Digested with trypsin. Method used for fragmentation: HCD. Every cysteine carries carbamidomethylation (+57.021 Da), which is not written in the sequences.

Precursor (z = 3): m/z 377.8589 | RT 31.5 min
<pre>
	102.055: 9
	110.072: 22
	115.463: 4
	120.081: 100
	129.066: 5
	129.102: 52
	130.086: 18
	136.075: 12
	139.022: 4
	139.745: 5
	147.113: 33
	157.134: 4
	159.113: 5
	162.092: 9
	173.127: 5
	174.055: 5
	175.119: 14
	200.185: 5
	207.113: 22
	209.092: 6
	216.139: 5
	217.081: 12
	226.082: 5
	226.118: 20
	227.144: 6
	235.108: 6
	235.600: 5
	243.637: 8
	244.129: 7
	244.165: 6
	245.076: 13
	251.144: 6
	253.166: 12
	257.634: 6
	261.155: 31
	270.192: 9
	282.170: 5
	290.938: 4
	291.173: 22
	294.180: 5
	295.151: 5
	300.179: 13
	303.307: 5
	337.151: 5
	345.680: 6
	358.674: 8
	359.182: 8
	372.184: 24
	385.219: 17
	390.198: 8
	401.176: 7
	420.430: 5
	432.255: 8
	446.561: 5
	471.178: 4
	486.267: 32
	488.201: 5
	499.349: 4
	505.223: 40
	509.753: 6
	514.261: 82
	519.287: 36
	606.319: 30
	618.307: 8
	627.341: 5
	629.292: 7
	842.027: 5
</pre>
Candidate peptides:
* IRDELDENK [0.99]
Modifications: none | Monoisotopic mass: 1130.5568 Da | Cleavages seen: 7 of 8 | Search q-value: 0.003 | Precursor neutral mass: 1130.555 Da | Specificity: one end was not made by the enzyme
Assigned peaks: 102.055 = imm E, 129.102 = y1-H2O, 130.086 = y1-NH3, 147.113 = y1, 244.129 = y2-NH3, 253.166 = b2-NH3, 257.634 = b4^2, 261.155 = y2, 270.192 = b2, 372.184 = prec-NH3^3, 385.219 = b3, 390.198 = y3, 401.176 = RDE internal, 486.267 = a4, 488.201 = y4-NH3, 505.223 = y4, 514.261 = b4, 618.307 = y5, 627.341 = b5